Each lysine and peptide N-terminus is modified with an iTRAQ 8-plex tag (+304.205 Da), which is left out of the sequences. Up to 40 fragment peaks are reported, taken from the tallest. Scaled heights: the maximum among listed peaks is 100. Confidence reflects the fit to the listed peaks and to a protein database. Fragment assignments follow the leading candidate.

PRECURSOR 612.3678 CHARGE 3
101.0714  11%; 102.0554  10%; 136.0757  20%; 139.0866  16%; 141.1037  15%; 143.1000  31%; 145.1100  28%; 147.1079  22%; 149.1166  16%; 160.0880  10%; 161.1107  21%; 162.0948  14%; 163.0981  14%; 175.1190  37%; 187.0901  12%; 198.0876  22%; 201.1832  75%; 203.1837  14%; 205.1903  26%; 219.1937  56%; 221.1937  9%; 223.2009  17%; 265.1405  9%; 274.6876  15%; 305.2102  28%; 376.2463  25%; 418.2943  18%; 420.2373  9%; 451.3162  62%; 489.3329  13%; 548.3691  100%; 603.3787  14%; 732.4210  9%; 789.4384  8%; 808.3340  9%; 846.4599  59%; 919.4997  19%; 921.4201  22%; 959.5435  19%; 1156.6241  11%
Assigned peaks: 101.0714 immonium Q | 102.0554 immonium E | 274.6876 y2(2+) | 305.2102 tag ion | 376.2463 b1 | 451.3162 y1 | 489.3329 b2 | 548.3691 y2 | 603.3787 b3 | 732.4210 b4 | 789.4384 b5 | 846.4599 b6 | 959.5435 b7 | 1156.6241 b9-H2O
Peptide call: ALNEGGIQSLPK
Conf.: confident, 99%
PTMs: only the fixed ones
Chemical formula: C67[13C]14H139N21[15N]2O24
Calculated mass: 1834.0774 Da
Matched intensity: 41%
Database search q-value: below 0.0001
Protein: Electron transfer flavoprotein-ubiquinone oxidoreductase (A0A3Q1H0F5)
Protein positions: 370-381
Observed mass: 1834.082 Da
Order not shown by the fragments: Q8-L10

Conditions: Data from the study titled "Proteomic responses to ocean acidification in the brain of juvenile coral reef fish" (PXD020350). The origin of the sample is Acanthochromis polyacanthus. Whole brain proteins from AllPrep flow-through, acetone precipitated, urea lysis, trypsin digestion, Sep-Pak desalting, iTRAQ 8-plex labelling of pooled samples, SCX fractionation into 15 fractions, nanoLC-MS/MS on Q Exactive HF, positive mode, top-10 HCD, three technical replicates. Experimental condition: material: whole brain; time: juvenile, 5 weeks old; extract: protein, tryptic peptides, SCX fractionated; mixed channels: control and elevated CO2 (short-term, long-term, inter-generational) for sensitive and tolerant parental phenotypes. The enzyme used for digestion was trypsin. MS/MS acquired on Q Exactive HF.